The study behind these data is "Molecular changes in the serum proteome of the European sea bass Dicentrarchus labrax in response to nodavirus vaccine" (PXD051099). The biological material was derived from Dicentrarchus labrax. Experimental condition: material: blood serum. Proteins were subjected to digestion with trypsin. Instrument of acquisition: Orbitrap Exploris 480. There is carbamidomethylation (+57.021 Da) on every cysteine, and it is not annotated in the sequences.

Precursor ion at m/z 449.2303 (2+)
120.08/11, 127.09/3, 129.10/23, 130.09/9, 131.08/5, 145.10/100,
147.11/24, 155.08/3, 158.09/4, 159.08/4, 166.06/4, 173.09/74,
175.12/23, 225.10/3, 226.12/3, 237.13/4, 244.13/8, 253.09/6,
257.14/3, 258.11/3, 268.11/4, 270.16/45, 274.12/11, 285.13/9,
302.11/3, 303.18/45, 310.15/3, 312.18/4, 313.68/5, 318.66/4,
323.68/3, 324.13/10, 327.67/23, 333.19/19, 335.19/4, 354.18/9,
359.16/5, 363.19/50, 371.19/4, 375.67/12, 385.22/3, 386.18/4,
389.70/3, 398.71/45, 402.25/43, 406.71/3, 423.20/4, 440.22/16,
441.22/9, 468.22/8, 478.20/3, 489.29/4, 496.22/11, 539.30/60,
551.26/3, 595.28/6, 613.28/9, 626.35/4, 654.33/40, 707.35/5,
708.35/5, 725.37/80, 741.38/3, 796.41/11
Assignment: TAADHVGAR (0.99)
Modifications: none
Theoretical neutral mass: 896.4464 Da
Mass error: -0.4 ppm
Intensity explained: 79%
Backbone bonds with an ion: 7 of 8
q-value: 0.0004
Source protein: MACPF domain-containing protein (A0A8C4EN75)
Location: 431-439
Species: Dicentrarchus labrax
Termini: one end was not made by the enzyme
Residues the ladder does not order: G7-A8
Assignments: {"175.12": "y1", "303.18": "y3", "402.25": "y4", "539.30": "y5", "270.16": "y5^2", "654.33": "y6", "327.67": "y6^2", "725.37": "y7", "363.19": "y7^2", "796.41": "y8", "398.71": "y8^2", "173.09": "b2", "244.13": "b3", "359.16": "b4", "496.22": "b5", "595.28": "b6", "158.09": "y1-NH3", "385.22": "y4-NH3", "318.66": "y6-H2O^2", "707.35": "y7-H2O", "708.35": "y7-NH3", "354.18": "y7-H2O^2", "389.70": "y8-H2O^2", "155.08": "b2-H2O", "226.12": "b3-H2O", "478.20": "b5-H2O", "145.10": "a2", "468.22": "a5", "440.22": "parent-H2O^2", "225.10": "DH-CO internal", "237.13": "HV internal", "253.09": "DH internal", "258.11": "AAD internal", "324.13": "ADH internal", "423.20": "ADHV internal"}